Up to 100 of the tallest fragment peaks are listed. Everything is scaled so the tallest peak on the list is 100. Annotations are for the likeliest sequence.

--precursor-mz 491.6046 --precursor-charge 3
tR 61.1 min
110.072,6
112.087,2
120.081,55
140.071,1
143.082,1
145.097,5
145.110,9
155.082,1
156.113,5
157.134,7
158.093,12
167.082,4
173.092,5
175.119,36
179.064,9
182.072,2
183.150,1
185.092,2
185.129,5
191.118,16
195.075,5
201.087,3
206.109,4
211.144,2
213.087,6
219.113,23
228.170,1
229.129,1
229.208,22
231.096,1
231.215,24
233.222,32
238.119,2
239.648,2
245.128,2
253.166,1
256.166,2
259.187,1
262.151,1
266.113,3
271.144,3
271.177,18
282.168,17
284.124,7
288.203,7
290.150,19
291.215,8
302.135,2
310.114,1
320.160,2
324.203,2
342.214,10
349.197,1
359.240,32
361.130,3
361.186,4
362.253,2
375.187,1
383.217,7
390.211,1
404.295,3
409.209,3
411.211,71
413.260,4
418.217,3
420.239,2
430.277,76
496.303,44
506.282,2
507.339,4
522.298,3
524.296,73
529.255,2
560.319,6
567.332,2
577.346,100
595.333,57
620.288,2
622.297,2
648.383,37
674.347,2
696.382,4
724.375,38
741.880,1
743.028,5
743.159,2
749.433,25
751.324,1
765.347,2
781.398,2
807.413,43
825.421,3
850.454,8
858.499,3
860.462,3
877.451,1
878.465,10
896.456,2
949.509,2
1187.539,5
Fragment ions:
175.119	y(1)
288.203	y(2)
359.240	y(3)
430.277	y(4)
577.346	y(5)
648.383	y(6)
749.433	y(7)
878.465	y(8)
949.509	y(9)
282.168	b(1)
411.211	b(2)
206.109	b(2)(2+)
524.296	b(3)
595.333	b(4)
724.375	b(5)
825.421	b(6)
896.456	b(7)
158.093	y(1)-NH3
271.177	y(2)-NH3
342.214	y(3)-NH3
560.319	y(5)-NH3
860.462	y(8)-H2O
506.282	b(3)-H2O
807.413	b(6)-H2O
383.217	a(2)
496.303	a(3)
696.382	a(5)
143.082	int. AA
145.097	int. TA-CO
155.082	int. TA-H2O
157.134	int. IA-CO
173.092	int. TA
185.129	int. IA
191.118	int. AF-CO
201.087	int. AE
213.087	int. ET-H2O
219.113	int. AF
231.096	int. ET
256.166	int. AAL
284.124	int. AET-H2O
290.150	int. AFA
302.135	int. AET
320.160	int. TAF
361.186	int. AFAA
110.072	imm. H
112.087	imm. R-NH3
120.081	imm. F
145.110	tag ion
Proposed peptide: [+144.1021]-HEIAETAFAALR
Confidence in the match: 99%
Modifications: an iTRAQ 4-plex tag on the N-terminus
Formula: C63[13C]3H105N18[15N]O19
Precursor error: +1.0 ppm
Share of listed intensity explained: 82%
Backbone bonds with an ion: 11 of 11
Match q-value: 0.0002
Source protein: RsmB/NOP family class I SAM-dependent RNA methyltransferase (rsmB_2, A0A1D3H0M7)
Location: 43-54
Organism: Neisseria gonorrhoeae
Residues the ladder does not order: none

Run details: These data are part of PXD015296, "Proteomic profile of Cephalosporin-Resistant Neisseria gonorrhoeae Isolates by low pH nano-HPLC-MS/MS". Sample species: Neisseria gonorrhoeae. Cells grown 20 h on GC agar, lysed in urea/SDS with sonication, reduced, alkylated, acetone-precipitated, trypsin-digested, iTRAQ 4plex labelled and pooled; high-pH RP fractionation into 12 fractions; nano-LC C18 on Q Exactive. Sample conditions: material: cells; medium: GC agar; time: 20 h growth; extract: whole-cell lysate, tryptic peptides; itraq channels: reference strain ATCC 49226 (114) and three cephalosporin-resistant clinical isolates (115, 116, 117). Protease for the digest: trypsin. What were the spectra measured on? Q Exactive.